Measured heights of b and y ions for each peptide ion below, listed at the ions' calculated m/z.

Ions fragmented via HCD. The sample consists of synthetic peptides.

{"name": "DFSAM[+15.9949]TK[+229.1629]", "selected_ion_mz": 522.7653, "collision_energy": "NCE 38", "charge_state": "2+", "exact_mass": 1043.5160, "peaks": {"263.103": [39, "b2"], "348.202": [2, "y4(2+)"], "350.135": [15, "b3"], "376.276": [53, "y1"], "391.718": [1, "y5(2+)"], "421.172": [1, "b4"], "477.323": [100, "y2"], "624.359": [39, "y3"], "695.396": [17, "y4"], "782.428": [11, "y5"]}}

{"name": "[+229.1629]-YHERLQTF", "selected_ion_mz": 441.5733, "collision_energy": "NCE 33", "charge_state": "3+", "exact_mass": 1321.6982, "peaks": {"166.086": [59, "y1"], "265.650": [15, "b2(2+)"], "267.134": [15, "y2"], "330.171": [4, "b3(2+)"], "393.234": [24, "b1"], "408.222": [49, "b4(2+)"], "464.764": [25, "b5(2+)"], "528.793": [100, "b6(2+)"], "530.292": [11, "b2"], "579.317": [19, "b7(2+)"], "659.335": [5, "b3"], "664.378": [5, "y5"], "793.420": [7, "y6"], "815.436": [1, "b4"]}}

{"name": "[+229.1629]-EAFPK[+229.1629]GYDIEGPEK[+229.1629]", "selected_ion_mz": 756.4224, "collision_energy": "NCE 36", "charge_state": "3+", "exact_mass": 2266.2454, "peaks": {"301.689": [2, "y3(2+)"], "359.213": [25, "b1"], "376.276": [26, "y1"], "430.250": [30, "b2"], "505.318": [3, "y2"], "516.318": [9, "b5(2+)"], "544.829": [6, "b6(2+)"], "577.318": [33, "b3"], "602.371": [19, "y3"], "626.361": [8, "b7(2+)"], "659.393": [51, "y4"], "674.371": [1, "b4"], "683.874": [100, "b8(2+)"], "740.416": [11, "b9(2+)"], "788.435": [19, "y5"], "797.448": [2, "y10(2+)"], "804.937": [25, "b10(2+)"], "833.448": [9, "b11(2+)"], "845.974": [32, "y11(2+)"], "901.519": [37, "y6"], "919.509": [8, "y12(2+)"], "946.496": [6, "b13(2+)"], "955.027": [10, "y13(2+)"], "1016.546": [8, "y7"], "1031.629": [2, "b5"], "1179.609": [4, "y8"], "1236.631": [9, "y9"], "1251.714": [1, "b7"], "1366.741": [5, "b8"], "1608.867": [2, "b10"], "1690.942": [1, "y11"]}}